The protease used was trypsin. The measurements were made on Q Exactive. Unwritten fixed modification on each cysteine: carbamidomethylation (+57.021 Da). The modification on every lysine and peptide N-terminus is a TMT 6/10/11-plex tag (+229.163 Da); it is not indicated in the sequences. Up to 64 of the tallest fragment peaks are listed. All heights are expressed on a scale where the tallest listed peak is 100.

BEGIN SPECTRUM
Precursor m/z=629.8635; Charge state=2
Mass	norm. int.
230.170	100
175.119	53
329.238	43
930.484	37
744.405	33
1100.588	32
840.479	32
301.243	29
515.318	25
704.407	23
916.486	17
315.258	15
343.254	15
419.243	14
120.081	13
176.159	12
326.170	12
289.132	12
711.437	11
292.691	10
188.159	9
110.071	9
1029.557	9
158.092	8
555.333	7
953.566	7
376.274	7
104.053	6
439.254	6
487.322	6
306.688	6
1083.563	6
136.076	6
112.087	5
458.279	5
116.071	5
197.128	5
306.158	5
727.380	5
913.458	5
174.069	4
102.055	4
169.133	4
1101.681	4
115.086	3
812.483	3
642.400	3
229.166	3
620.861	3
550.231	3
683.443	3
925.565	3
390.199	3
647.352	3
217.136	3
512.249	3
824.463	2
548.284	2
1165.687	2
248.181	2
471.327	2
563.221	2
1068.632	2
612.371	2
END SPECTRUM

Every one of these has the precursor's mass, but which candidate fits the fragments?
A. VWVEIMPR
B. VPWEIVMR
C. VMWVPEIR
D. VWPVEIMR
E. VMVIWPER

Candidate D.

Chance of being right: 99%
Matched peaks: 175.119 is y1 +R, 306.158 is y2 +M, 419.243 is y3 +I, 548.284 is y4 +E, 647.352 is y5 +V, 744.405 is y6 +P, 930.484 is y7 +W, 329.238 is b1 +V, 515.318 is b2 +W, 612.371 is b3 +P, 711.437 is b4 +V, 840.479 is b5 +E, 953.566 is b6 +I, 158.092 is y1-NH3, 289.132 is y2-NH3, 727.380 is y6-NH3, 913.458 is y7-NH3, 301.243 is a1, 487.322 is a2, 683.443 is a4, 812.483 is a5, 925.565 is a6, 620.861 is precursor-H2O++, 169.133 is internal PV-CO, 197.128 is internal PV, 326.170 is internal PVE, 439.254 is internal PVEI, 512.249 is internal WPVE, 102.055 is immonium E, 104.053 is immonium M, 112.087 is immonium R-NH3, 230.170 is tag ion